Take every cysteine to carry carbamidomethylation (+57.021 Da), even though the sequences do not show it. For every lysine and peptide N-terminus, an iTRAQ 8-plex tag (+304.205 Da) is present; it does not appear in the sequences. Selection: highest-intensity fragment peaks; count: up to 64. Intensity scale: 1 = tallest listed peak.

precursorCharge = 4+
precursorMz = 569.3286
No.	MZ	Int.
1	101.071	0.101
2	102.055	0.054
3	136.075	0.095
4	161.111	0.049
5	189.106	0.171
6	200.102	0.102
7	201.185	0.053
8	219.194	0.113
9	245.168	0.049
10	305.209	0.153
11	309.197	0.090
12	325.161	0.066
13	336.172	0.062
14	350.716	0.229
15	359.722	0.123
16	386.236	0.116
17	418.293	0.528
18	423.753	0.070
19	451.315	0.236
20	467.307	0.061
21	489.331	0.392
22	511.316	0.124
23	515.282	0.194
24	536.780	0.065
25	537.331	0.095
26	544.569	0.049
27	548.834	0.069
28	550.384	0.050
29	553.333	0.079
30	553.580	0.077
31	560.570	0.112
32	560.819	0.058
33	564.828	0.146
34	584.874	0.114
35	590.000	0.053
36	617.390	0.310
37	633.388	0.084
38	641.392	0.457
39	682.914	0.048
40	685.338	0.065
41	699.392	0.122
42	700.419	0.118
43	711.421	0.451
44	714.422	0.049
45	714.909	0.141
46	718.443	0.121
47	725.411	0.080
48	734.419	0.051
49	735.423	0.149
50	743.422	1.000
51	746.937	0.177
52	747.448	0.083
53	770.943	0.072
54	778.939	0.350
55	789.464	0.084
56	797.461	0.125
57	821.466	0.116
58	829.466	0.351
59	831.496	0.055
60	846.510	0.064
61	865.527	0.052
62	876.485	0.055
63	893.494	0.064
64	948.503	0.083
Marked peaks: [(101.071, "Q immonium"), (200.102, "internal AQ"), (305.209, "whole tag"), (418.293, "b1+"), (451.315, "y1+"), (489.331, "b2+"), (511.316, "y6++"), (553.333, "precursor-CH4SO++++"), (553.580, "precursor-CH4SO++++ M+1"), (564.828, "precursor-H2O++++"), (617.390, "b3+"), (641.392, "y8++"), (682.914, "y9-CH4SO++"), (700.419, "b4-H2O+"), (711.421, "y10-CH4SO++"), (714.909, "y9++"), (718.443, "b4+"), (734.419, "y10-H2O++"), (743.422, "y10++"), (746.937, "y11-CH4SO++"), (778.939, "y11++"), (789.464, "b5+"), (797.461, "y12-CH4SO++"), (829.466, "y12++"), (865.527, "y5+"), (893.494, "y13++")]
Assignment: IAQTAGM[Oxidation]FIRP[Oxidation]LSTK
Estimated confidence: 0.70
Alternatives: something else, 0.30

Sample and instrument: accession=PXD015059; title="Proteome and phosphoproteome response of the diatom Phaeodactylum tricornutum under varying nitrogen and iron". The biological source of the sample is Phaeodactylum tricornutum. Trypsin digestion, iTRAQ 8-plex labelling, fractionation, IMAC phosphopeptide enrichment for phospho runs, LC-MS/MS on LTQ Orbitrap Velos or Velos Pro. Experimental condition: material: cells. Proteins were digested with trypsin. Instrument for these spectra: LTQ Orbitrap Velos.